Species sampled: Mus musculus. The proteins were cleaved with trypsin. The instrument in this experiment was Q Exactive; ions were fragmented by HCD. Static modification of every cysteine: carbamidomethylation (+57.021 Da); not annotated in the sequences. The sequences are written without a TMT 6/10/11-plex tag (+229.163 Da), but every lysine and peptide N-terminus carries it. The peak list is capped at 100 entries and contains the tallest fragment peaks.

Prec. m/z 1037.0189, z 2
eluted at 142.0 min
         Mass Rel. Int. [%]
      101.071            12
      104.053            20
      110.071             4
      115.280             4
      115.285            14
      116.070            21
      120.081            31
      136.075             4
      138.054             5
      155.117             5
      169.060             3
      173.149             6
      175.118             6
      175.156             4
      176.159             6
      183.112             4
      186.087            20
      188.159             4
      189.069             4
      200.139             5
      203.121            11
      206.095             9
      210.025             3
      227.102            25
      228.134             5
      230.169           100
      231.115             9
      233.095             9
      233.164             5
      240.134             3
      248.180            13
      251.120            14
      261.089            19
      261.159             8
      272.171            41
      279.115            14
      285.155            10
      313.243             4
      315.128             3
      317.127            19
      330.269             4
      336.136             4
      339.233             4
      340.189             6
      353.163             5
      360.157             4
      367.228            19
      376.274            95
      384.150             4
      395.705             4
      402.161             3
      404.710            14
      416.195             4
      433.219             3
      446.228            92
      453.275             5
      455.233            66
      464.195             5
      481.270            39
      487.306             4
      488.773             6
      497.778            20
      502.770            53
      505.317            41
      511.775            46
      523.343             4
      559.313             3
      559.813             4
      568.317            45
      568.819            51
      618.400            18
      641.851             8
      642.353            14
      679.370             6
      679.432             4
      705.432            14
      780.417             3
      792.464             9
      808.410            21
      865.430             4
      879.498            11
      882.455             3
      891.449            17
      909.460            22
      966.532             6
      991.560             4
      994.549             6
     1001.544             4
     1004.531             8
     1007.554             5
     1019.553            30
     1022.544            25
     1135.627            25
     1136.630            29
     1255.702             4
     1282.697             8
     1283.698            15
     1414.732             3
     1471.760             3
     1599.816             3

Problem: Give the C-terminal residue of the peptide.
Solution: Proline, P.

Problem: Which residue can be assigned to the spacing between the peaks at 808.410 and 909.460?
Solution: Peak-to-peak difference 101.050; matches threonine (T), residue mass 101.048.

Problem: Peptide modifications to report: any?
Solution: Modifications to report: none.

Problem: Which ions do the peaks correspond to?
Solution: [(116.070, "y1 +P"), (367.228, "b1 +H"), (481.270, "b2 +N"), (679.370, "b4 +PT"), (808.410, "b5 +E"), (909.460, "b6 +T"), (1022.544, "b7 +I"), (1135.627, "b8 +L"), (568.317, "b8^2+"), (1282.697, "b9 +F"), (641.851, "b9^2+"), (227.102, "y2-H2O"), (891.449, "b6-H2O"), (1004.531, "b7-H2O"), (559.313, "b8-H2O^2+"), (339.233, "a1"), (453.275, "a2"), (780.417, "a5"), (994.549, "a7"), (285.155, "int. GQV"), (317.127, "int. MGQ"), (336.136, "int. FMG"), (360.157, "int. VME"), (416.195, "int. MGQV"), (464.195, "int. FMGQ"), (101.071, "imm. Q"), (104.053, "imm. M"), (110.071, "imm. H"), (120.081, "imm. F"), (230.169, "cleaved tag"), (559.813, "b8-H2O^2+ isotope"), (568.819, "b8^2+ isotope"), (1136.630, "b8 isotope")]

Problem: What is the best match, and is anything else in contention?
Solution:
#1 HNPTETILFMGQVMEP [0.99]